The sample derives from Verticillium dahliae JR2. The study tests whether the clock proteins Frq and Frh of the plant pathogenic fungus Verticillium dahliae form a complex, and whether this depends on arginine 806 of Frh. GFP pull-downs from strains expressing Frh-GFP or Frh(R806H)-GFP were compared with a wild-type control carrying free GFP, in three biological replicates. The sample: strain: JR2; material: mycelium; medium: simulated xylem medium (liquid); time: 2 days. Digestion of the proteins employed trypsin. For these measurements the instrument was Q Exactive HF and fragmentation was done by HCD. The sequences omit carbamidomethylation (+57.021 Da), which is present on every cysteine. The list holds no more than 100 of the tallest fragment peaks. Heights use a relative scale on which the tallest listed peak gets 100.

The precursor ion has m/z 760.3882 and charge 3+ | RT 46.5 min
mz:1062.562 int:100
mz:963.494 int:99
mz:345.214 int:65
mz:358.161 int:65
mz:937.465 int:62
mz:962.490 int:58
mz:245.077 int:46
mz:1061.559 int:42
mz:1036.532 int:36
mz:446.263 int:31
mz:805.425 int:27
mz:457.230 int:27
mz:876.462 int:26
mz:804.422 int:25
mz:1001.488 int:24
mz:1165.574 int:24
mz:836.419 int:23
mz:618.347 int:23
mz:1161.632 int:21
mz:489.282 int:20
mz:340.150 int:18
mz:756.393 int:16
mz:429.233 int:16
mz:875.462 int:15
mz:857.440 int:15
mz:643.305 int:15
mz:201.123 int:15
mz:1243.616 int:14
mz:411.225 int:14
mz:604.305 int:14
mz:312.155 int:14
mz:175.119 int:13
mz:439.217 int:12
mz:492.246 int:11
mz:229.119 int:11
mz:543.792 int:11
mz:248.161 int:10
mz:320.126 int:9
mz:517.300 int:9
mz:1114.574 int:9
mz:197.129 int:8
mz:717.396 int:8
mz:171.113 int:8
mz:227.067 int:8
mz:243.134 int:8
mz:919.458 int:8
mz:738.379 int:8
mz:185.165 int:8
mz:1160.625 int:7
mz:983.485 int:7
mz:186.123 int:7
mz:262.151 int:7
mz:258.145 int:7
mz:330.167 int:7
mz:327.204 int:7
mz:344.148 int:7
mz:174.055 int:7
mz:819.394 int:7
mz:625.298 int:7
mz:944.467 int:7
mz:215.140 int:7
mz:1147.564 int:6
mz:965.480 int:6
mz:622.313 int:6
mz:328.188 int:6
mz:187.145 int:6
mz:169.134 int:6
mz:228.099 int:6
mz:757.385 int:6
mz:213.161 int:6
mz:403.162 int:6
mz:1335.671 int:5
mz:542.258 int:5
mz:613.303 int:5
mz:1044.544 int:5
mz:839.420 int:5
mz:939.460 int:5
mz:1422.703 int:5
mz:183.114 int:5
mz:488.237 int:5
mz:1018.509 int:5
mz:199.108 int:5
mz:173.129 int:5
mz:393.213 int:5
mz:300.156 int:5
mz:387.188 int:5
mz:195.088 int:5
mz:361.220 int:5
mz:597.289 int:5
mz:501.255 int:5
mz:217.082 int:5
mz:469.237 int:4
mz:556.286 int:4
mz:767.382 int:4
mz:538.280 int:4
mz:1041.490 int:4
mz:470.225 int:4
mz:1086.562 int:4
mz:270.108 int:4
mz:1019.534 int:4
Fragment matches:
248.161,y2
345.214,y3
446.263,y4
517.300,y5
618.347,y6
836.419,y7
937.465,y8
469.237,y8++
1036.532,y9
1165.574,y10
1335.671,y12
1422.703,y13
542.258,b6
643.305,b7
756.393,b8
857.440,b9
944.467,b10
1001.488,b11
501.255,b11++
1114.574,b12
1243.616,b13
622.313,b13++
327.204,y3-H2O
328.188,y3-NH3
429.233,y4-NH3
819.394,y7-NH3
919.458,y8-H2O
1018.509,y9-H2O
1147.564,y10-H2O
625.298,b7-H2O
738.379,b8-H2O
839.420,b9-H2O
983.485,b11-H2O
492.246,b11-H2O++
613.303,b13-H2O++
258.145,internal SGL
270.108,internal GPD
300.156,internal GLE
312.155,internal DTI-H2O
330.167,internal DTI
387.188,internal SGLE
Proposed peptide: SGKGPDTITSGLEVTW[+31.9898]TATPTK
Chance of being right: 90%
Modified residues: dioxidation on W16
Formula: C98H159N25O37
Calculated mass: 2278.1329 Da
Error: +4.3 ppm
Explained intensity: 38%
Bonds covered: 15 of 21
From protein: Catalase-peroxidase (katG, A0A2J8CR15)
Position in protein: 318-339
Taxon: Verticillium dahliae
Order taken from the database: S1-D6, T21-K22